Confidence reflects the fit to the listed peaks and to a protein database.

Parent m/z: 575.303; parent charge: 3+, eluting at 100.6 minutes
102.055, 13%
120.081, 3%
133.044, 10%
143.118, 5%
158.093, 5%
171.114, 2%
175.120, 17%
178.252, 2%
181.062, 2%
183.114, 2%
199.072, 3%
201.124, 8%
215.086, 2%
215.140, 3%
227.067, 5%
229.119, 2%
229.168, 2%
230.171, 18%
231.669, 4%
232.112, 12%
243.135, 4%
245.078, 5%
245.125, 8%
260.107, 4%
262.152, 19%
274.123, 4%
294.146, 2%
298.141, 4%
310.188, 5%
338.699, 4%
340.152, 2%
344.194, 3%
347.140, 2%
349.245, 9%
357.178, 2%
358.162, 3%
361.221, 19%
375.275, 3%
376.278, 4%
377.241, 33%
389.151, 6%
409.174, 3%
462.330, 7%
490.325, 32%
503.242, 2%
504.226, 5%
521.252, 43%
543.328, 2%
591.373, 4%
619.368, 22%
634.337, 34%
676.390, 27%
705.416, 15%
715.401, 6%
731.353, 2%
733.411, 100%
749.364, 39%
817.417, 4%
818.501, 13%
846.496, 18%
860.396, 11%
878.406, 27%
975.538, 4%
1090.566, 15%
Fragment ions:
y1	175.120
y2	262.152
y3	361.221
y4	521.252
y5	634.337
y6	749.364
y7	878.406
b1	377.241
b2	490.325
b3	619.368
b4	676.390
b5	733.411
b6	846.496
b7	975.538
b8	1090.566
y1-NH3	158.093
y2-NH3	245.125
y3-NH3	344.194
y4-H2O	503.242
y4-NH3	504.226
y6-H2O	731.353
y7-H2O	860.396
b5-H2O	715.401
a1	349.245
a2	462.330
a3	591.373
a5	705.416
a6	818.501
int(GL-CO)	143.118
int(GL)	171.114
int(DL-CO)	201.124
int(IE-CO)	215.140
int(ED-H2O)	227.067
int(DL)	229.119
int(C(cam)V-CO)	232.112
int(IE)	243.135
int(ED)	245.078
int(C(cam)V)	260.107
int(LC(cam))	274.123
int(LED-H2O)	340.152
int(C(cam)VS)	347.140
int(IEGG)	357.178
int(LED)	358.162
int(DLC(cam))	389.151
imm E	102.055
imm F	120.081
imm C(cam)	133.044
intact tag	230.171
Match: (tmt)-FIEGGLEDLC(cam)VSR 99%
Modifications: a TMT 6/10/11-plex tag on the N-terminus and carbamidomethylation on C10 | Chemical formula: C72[13C]4H123N18[15N]O24S | Monoisotopic mass: 1722.8814 Da | Explained intensity: 93% | Cleavages seen: 12 of 12 | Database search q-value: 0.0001 | Source protein: Methionine--tRNA ligase (metG, B8FY31) | Protein positions: 193-205 | Taxon: Desulfitobacterium hafniense | Neutral mass: 1722.887 Da | Stretches of unproven order: none

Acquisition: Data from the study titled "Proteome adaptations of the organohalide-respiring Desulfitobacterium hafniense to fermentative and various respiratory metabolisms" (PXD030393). Organism(s): Desulfitobacterium hafniense DCB-2. Sample details: strain: DCB-2; material: cells; extract: OFF-Gel peptide fraction; fraction: 01. Proteins were digested with trypsin. Which instrument and fragmentation? Orbitrap Fusion Lumos and HCD.